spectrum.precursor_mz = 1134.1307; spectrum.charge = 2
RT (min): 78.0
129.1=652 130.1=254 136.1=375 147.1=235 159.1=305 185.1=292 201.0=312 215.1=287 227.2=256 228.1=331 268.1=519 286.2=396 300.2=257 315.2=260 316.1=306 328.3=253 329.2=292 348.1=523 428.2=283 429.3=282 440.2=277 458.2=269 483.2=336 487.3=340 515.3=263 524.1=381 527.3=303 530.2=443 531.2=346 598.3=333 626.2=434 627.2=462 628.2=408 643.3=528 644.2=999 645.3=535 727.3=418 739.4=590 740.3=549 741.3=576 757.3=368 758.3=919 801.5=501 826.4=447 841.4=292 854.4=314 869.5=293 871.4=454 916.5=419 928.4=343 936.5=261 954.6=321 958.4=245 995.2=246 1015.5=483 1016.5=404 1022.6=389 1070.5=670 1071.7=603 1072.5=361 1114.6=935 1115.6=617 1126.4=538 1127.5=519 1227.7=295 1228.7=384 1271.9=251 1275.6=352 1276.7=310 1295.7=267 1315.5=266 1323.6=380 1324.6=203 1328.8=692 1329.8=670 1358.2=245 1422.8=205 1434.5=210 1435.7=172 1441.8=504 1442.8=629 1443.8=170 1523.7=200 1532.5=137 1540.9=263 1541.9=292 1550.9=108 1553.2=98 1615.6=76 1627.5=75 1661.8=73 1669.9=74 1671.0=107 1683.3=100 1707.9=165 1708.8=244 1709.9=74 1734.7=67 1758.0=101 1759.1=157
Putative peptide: AEFYSEVLTIVVDGKEIKVK (prob. 99%)
Modified residues: none; Molecular formula: C105H171N23O32; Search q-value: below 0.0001; Neutral mass: 2266.247 Da
Labelled peaks: 147.1 y1+ +K | 487.3 y4+ +IKV | 801.5 y7+ +GKE | 916.5 y8+ +D | 1015.5 y9+ +V | 1114.6 y10+ +V | 1227.7 y11+ +I | 1328.8 y12+ +T | 1441.8 y13+ +L | 1540.9 y14+ +V | 1669.9 y15+ +E | 201.0 b2+ +AE | 348.1 b3+ +F | 598.3 b5+ +YS | 727.3 b6+ +E | 826.4 b7+ +V | 1523.7 b14+ | 129.1 y1-H2O+ | 228.1 y2-H2O+ | 136.1 Imm-Y | 1115.6 y10+ iso1 | 1329.8 y12+ iso1 | 1541.9 y14+ iso1

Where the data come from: The digest was prepared with trypsin. The fragmentation method was HCD, and the measurements were made on Orbitrap Fusion. Fragment m/z values are accurate only to about 0.5.